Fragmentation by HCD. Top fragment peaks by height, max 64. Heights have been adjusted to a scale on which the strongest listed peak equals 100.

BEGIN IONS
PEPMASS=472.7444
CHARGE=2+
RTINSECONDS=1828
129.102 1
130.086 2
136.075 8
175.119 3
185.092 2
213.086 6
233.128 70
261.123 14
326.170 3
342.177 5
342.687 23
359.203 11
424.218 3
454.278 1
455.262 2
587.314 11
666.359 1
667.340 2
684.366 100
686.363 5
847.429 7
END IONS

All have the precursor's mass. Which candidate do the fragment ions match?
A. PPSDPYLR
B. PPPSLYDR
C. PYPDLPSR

C, that is, PYPDLPSR. Series b and y, matched ions: 3 for A, 3 for B and 8 for C.

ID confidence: very strong, 99%
Identified fragments:
175.12,y(1) +R
359.20,y(3) +PS
587.31,y(5) +DL
684.37,y(6) +P
342.69,y(6)^2
847.43,y(7) +Y
424.22,y(7)^2
261.12,b(2) +PY
342.18,y(3)-NH3
454.28,y(4)-H2O
455.26,y(4)-NH3
666.36,y(6)-H2O
667.34,y(6)-NH3
233.13,a(2)
185.09,int. PS
213.09,int. PD
326.17,int. PDL
136.08,Y immonium